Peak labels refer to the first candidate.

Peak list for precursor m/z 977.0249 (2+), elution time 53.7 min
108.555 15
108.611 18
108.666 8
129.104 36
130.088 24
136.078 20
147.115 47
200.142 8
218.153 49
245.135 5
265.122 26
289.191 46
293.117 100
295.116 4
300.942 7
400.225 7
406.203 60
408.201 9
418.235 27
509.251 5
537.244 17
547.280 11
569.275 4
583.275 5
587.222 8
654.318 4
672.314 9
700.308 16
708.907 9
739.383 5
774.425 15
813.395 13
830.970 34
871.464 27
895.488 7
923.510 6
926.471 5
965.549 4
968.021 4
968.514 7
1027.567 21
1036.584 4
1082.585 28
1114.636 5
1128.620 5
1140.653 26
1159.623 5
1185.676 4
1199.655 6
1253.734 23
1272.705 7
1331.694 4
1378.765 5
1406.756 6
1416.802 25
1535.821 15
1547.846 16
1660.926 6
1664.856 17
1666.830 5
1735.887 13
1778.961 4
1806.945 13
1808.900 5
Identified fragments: y_1 at 147.12 | y_2 at 218.15 | y_3 at 289.19 | y_4 at 418.24 | y_5 at 547.28 | y_8 at 871.46 | y_9 at 1027.57 | y_10 at 1140.65 | y_11 at 1253.73 | y_12 at 1416.80 | y_12^2 at 708.91 | y_13 at 1547.85 | y_13^2 at 774.43 | y_14 at 1660.93 | y_14^2 at 830.97 | y_15^2 at 895.49 | b_2 at 293.12 | b_3 at 406.20 | b_4 at 537.24 | b_5 at 700.31 | b_6 at 813.40 | b_8 at 1082.59 | b_12 at 1535.82 | b_13 at 1664.86 | b_14 at 1735.89 | b_15 at 1806.95 | y_1-18 at 129.10 | y_1-17 at 130.09 | y_2-18 at 200.14 | y_4-18 at 400.23 | a_2 at 265.12 | a_4 at 509.25 | a_5 at 672.31 | precursor-18^2 at 968.02 | precursor-17^2 at 968.51 | IM internal at 245.14 | MY internal at 295.12 | IMY internal at 408.20 | PNIEEA internal at 654.32 | immonium Y at 136.08
Match: YEIMYIIRPNIEEAAK [99%]
Monoisotopic mass: 1952.0077 Da
Mass error: +14.1 ppm
Cleavages seen: 13 of 15
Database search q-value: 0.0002
Measured neutral mass: 1952.035 Da
Residues the ladder does not order: P9-I11

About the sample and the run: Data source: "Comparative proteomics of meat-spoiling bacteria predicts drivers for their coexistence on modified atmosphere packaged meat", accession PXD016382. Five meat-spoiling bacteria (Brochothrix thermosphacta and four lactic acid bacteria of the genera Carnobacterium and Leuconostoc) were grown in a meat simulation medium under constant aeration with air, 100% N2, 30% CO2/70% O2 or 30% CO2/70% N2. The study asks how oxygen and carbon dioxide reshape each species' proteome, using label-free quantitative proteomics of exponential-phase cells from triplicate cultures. The proteins underwent trypsin digestion. Note that the data were acquired on Q Exactive HF-X with HCD fragmentation.